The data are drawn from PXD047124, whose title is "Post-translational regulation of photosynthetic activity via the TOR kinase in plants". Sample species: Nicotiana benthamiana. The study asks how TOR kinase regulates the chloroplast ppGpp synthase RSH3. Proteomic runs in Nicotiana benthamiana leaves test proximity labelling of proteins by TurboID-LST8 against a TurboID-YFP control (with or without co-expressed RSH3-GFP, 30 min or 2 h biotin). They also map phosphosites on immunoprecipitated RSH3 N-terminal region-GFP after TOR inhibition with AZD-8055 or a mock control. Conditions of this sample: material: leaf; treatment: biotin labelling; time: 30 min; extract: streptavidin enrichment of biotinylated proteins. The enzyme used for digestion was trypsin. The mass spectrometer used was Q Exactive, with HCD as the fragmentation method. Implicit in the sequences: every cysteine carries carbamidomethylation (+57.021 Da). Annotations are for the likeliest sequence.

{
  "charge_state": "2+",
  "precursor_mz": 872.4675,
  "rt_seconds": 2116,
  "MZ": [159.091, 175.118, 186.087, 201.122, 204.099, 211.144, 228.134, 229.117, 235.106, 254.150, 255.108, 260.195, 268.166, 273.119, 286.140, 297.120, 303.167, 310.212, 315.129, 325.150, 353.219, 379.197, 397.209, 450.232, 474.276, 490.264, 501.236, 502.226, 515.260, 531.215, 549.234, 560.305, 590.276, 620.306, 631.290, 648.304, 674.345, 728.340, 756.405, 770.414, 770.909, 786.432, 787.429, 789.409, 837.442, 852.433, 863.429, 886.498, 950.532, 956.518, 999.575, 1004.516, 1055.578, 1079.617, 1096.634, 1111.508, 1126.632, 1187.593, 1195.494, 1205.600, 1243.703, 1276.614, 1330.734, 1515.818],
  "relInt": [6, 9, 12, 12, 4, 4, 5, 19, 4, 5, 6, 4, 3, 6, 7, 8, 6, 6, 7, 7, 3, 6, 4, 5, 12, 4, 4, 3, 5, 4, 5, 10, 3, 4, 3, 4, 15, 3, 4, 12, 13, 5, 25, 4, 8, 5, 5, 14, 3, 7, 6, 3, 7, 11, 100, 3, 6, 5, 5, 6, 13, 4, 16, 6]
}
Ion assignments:
internal-GQ: 186.087
a2: 201.122
internal-PL: 211.144
internal-LN: 228.134
b2: 229.117
internal-SF: 235.106
internal-GQS-18: 255.108
y2: 260.195
internal-GQS: 273.119
b3: 286.140
internal-EGQ-18: 297.120
internal-PLV: 310.212
internal-EGQ: 315.129
b5: 501.236
y5: 560.305
a6: 620.306
b6: 648.304
y6: 674.345
y7-17: 770.414
y7: 787.429
y8: 886.498
y9: 999.575
y10-17: 1079.617
y10: 1096.634
y11: 1243.703
y12: 1330.734
y14: 1515.818
ID: VEGQSFPLVLNGQDLK
Confidence: confident
Explained intensity: 63%; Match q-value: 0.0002; Order not fixed by the main ion series: V1-E2, G12-D14, L15-K16